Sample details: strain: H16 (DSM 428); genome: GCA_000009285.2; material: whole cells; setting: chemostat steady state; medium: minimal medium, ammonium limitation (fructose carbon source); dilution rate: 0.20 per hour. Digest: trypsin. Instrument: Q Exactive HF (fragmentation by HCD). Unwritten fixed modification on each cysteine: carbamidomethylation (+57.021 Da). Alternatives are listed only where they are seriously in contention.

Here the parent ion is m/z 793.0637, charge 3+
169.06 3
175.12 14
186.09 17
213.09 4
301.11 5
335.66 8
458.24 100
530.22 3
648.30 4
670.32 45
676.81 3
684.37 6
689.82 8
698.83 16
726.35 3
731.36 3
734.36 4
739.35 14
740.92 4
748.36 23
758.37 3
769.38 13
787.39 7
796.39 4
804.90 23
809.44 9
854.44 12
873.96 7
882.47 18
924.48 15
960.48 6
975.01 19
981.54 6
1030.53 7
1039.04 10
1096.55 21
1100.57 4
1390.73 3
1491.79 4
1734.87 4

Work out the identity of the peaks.
y1 +R (175.12) | y4 +PAD (458.24) | y6 +PD (670.32) | y6++ (335.66) | y7 +V (769.38) | y8 +I (882.47) | y9 +V (981.54) | y12++ +RET (684.37) | y13++ +L (740.92) | y14++ +H (809.44) | y15++ +E (873.96) | y16++ +T (924.48) | y17++ +T (975.01) | y18++ +Q (1039.04) | y19++ +D (1096.55) | b2 +NA (186.09) | b3 +D (301.11) | b5 +QT (530.22) | b11++ (648.30) | b12++ +T (698.83) | b13++ +V (748.36) | b14++ +I (804.90) | b15++ +V (854.44) | b17++ +PD (960.48) | y18-NH3++ (1030.53) | b2-NH3 (169.06) | b12-H2O++ (689.82) | b13-H2O++ (739.35) | b14-NH3++ (796.39) | precursor-NH3+++ (787.39) | internal PD (213.09)

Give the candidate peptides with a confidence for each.
NADQTTEHLRETVIVPDPADR [0.99]

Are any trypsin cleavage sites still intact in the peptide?
n = 1; after R10.